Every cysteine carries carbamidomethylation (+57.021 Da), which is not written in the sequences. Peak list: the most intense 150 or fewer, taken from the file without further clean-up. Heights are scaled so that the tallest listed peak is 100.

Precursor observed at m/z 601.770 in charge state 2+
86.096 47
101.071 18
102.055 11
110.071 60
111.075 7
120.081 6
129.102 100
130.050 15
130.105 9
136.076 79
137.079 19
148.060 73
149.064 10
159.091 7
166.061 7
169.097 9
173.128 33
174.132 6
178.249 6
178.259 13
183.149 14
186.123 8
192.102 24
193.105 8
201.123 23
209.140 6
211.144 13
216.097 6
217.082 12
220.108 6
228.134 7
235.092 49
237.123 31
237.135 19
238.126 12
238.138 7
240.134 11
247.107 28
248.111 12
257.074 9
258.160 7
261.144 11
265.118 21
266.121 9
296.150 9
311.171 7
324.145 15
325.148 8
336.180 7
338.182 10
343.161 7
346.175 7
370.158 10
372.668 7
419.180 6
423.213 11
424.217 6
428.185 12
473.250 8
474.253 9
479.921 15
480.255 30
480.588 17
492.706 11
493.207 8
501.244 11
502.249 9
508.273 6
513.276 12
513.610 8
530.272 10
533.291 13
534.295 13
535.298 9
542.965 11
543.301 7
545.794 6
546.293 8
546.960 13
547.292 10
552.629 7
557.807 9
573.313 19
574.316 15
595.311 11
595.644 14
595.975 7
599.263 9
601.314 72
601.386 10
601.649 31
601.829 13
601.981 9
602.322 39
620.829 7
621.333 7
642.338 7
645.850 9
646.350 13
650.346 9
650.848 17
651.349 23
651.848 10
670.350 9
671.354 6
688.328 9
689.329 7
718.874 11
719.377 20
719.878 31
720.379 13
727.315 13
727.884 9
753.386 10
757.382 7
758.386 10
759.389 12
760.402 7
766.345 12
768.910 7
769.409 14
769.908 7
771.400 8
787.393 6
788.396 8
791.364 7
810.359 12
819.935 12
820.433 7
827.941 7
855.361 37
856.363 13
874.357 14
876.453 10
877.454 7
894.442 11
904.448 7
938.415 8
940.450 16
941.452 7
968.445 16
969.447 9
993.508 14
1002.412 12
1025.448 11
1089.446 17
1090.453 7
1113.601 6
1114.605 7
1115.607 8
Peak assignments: no ion series assigned
Suggested sequence: not identified

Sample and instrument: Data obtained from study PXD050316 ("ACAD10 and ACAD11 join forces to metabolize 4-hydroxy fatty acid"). The analysed material came from Homo sapiens. The study examines how ACAD10 and ACAD11 metabolize 4-hydroxy fatty acids and how ACAD10 is internally cleaved during maturation. This dataset contains proteomic analysis of HA-tagged ACAD10 pulled down from HepG2 cells, used to map the internal cleavage site of ACAD10 by searching with trypsin or GluC (semi-specific) digestion settings. The sample: material: cell lysate affinity pull-down; extract: anti-HA pull-down. Digestion enzyme: Glu-C. How were the spectra acquired? On Orbitrap Fusion Lumos, using HCD.